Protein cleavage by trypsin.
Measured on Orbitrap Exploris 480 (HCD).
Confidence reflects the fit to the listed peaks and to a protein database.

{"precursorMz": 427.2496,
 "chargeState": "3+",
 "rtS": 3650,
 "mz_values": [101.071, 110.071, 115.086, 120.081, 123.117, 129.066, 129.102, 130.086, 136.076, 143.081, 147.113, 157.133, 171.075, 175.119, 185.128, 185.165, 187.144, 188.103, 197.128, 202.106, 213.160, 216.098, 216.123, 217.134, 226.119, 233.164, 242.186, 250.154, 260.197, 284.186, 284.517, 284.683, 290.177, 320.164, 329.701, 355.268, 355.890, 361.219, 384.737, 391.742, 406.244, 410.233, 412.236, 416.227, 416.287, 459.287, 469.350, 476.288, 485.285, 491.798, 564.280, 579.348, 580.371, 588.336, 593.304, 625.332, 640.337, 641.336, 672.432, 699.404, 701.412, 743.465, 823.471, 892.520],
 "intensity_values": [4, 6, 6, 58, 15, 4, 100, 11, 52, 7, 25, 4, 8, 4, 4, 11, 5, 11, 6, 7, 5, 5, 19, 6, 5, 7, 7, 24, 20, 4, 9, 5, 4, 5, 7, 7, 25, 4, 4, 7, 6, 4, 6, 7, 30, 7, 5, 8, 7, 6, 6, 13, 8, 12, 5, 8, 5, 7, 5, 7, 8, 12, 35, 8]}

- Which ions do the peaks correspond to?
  {"y_1 +K": 147.11, "y_2 +L": 260.20, "y_4 +GV": 416.29, "y_5 +Y": 579.35, "y_5++": 290.18, "y_7 +PF": 823.47, "y_7++": 412.24, "y_8++ +K": 476.29, "b_2 +NT": 216.10, "y_1-H2O": 129.10, "y_1-NH3": 130.09, "y_2-H2O": 242.19, "a_2": 188.10, "internal-PFYGV": 564.28, "imm. F": 120.08, "imm. Y": 136.08}

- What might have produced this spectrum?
  NTLKPFYGVLK
How sure: 99%